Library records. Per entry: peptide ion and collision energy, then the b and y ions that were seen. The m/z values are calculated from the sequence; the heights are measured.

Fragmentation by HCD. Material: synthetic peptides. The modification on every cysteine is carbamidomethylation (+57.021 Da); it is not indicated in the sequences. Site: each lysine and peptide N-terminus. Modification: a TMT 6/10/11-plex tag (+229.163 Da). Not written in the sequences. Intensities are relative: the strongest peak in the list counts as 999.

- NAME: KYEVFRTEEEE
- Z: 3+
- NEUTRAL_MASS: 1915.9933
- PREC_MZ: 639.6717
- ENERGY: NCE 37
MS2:
peak 148.0604 / 390 "y1"
peak 277.1030 / 60 "y2"
peak 294.2177 / 370 "b1 2+"
peak 375.7494 / 160 "b2 2+"
peak 406.1456 / 30 "y3"
peak 440.2707 / 999 "b3 2+"
peak 489.8049 / 659 "b4 2+"
peak 563.3391 / 420 "b5 2+"
peak 587.4281 / 90 "b1"
peak 641.3896 / 40 "b6 2+"
peak 756.4348 / 100 "b8 2+"
peak 792.3370 / 80 "y6"
peak 820.9561 / 60 "b9 2+"
peak 879.5340 / 80 "b3"
peak 885.4774 / 50 "b10 2+"
peak 939.4054 / 150 "y7"
peak 978.6024 / 50 "b4"
peak 1038.4739 / 260 "y8"
peak 1167.5165 / 90 "y9"
peak 1330.5797 / 180 "y10"
//

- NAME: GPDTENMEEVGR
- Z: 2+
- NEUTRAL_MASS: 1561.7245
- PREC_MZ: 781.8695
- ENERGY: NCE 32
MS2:
peak 175.1190 / 500 "y1"
peak 232.1404 / 170 "y2"
peak 287.1917 / 450 "b1"
peak 331.2088 / 519 "y3"
peak 384.2444 / 20 "b2"
peak 460.2514 / 290 "y4"
peak 499.2714 / 999 "b3"
peak 589.2940 / 80 "y5"
peak 600.3190 / 150 "b4"
peak 638.7773 / 10 "y11 2+"
peak 720.3345 / 90 "y6"
peak 729.3616 / 280 "b5"
//

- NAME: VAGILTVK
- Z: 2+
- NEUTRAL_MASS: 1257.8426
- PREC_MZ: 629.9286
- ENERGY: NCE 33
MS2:
peak 329.2386 / 999 "b1"
peak 376.2757 / 679 "y1"
peak 400.2757 / 480 "b2"
peak 457.2972 / 320 "b3"
peak 475.3441 / 280 "y2"
peak 570.3813 / 490 "b4"
peak 576.3918 / 450 "y3"
peak 683.4653 / 270 "b5"
peak 689.4759 / 410 "y4"
peak 784.5130 / 140 "b6"
peak 802.5599 / 60 "y5"
peak 859.5814 / 220 "y6"
peak 883.5814 / 70 "b7"
peak 930.6185 / 390 "y7"
//

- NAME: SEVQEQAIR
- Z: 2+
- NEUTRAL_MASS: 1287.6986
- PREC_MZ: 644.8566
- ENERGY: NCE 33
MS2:
peak 175.1190 / 999 "y1"
peak 288.2030 / 120 "y2"
peak 317.2022 / 170 "b1"
peak 359.2401 / 70 "y3"
peak 446.2448 / 400 "b2"
peak 487.2987 / 420 "y4"
peak 545.3132 / 350 "b3"
peak 616.3413 / 100 "y5"
peak 673.3718 / 390 "b4"
peak 744.3999 / 160 "y6"
peak 802.4144 / 529 "b5"
peak 843.4683 / 310 "y7"
peak 930.4730 / 310 "b6"
peak 972.5109 / 140 "y8"
peak 1001.5101 / 559 "b7"
peak 1114.5941 / 320 "b8"
//

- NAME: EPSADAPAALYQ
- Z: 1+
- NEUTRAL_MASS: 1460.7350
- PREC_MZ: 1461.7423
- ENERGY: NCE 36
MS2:
peak 147.0764 / 40 "y1"
peak 310.1397 / 40 "y2"
peak 359.2128 / 490 "b1"
peak 456.2656 / 50 "b2"
peak 543.2976 / 110 "b3"
peak 614.3347 / 100 "b4"
peak 662.3508 / 30 "y6"
peak 729.3616 / 999 "b5"
peak 800.3987 / 280 "b6"
peak 897.4515 / 80 "b7"
peak 968.4886 / 210 "b8"
peak 1039.5258 / 200 "b9"
peak 1152.6099 / 50 "b10"
peak 1315.6731 / 10 "b11"
//